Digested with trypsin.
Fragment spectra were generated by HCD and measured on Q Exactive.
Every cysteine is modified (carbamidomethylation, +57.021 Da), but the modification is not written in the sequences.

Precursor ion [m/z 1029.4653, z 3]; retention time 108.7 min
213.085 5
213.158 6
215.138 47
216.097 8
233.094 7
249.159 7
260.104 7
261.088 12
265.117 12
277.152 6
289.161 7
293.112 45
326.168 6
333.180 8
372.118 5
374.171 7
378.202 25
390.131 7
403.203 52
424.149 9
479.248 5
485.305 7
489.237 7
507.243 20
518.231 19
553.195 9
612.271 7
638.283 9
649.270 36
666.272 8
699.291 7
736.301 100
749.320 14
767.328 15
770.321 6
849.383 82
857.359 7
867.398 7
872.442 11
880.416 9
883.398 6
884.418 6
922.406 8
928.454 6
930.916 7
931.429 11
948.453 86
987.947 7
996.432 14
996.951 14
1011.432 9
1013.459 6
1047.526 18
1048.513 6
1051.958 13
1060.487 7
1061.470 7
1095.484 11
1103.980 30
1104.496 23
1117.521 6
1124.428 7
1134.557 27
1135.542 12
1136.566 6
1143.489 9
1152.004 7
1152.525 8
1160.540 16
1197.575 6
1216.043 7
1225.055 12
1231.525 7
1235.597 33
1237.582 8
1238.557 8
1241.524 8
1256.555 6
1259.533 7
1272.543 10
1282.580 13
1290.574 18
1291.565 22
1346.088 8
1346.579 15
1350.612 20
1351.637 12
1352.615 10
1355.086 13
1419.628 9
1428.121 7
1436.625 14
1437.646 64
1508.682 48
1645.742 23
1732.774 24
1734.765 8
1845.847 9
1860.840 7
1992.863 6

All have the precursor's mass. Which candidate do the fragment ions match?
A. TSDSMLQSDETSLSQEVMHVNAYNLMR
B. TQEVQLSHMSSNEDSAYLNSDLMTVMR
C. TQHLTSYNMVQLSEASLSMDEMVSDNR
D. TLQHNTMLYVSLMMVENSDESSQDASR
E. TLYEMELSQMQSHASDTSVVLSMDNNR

The answer is E.

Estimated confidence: high
Fragment assignments:
m/z 736.301: y6
m/z 948.453: y8
m/z 849.383: y7
m/z 1437.646: y13
m/z 403.203: y3
m/z 1508.682: y14
m/z 215.138: b2
m/z 293.112: internal-YE
m/z 649.270: y5
m/z 1235.597: y11
m/z 1103.980: y20++
m/z 1134.557: y10
m/z 378.202: b3
m/z 1732.774: y16
m/z 1645.742: y15
m/z 1350.612: y12
m/z 507.243: b4
m/z 518.231: y4
m/z 1047.526: y9
m/z 1290.574: y23++
m/z 1160.540: y21++
m/z 1346.579: y24-NH3++
m/z 767.328: b6
m/z 996.432: y18++
m/z 749.320: b6-H2O
m/z 1436.625: y25++
m/z 1355.086: y24++
m/z 1051.958: y19-NH3++
m/z 1225.055: y22++
m/z 261.088: internal-EM
m/z 265.117: internal-YE-CO
m/z 931.429: y8-NH3
m/z 1095.484: b9
m/z 424.149: internal-YEM
m/z 1011.432: b18-H2O++
m/z 638.283: b5
m/z 553.195: internal-YEME
m/z 1419.628: y13-H2O
m/z 880.416: b7
m/z 922.406: y17-NH3++
m/z 216.097: internal-SQ
m/z 1346.088: y24-H2O++
m/z 1060.487: y19++
m/z 1428.121: y25-NH3++
m/z 390.131: internal-EME
m/z 930.916: y17++
m/z 260.104: internal-QM
m/z 289.161: y2
m/z 987.947: y18-NH3++
m/z 1216.043: y22-H2O++
m/z 374.171: internal-MEL
m/z 1152.004: y21-NH3++
m/z 1061.470: b19-NH3++
m/z 1860.840: y17
m/z 249.159: internal-LY-CO
m/z 233.094: internal-EM-CO
m/z 489.237: b4-H2O
m/z 277.152: internal-LY
m/z 213.158: internal-VL
m/z 1117.521: y10-NH3
m/z 479.248: a4
m/z 372.118: internal-EME-H2O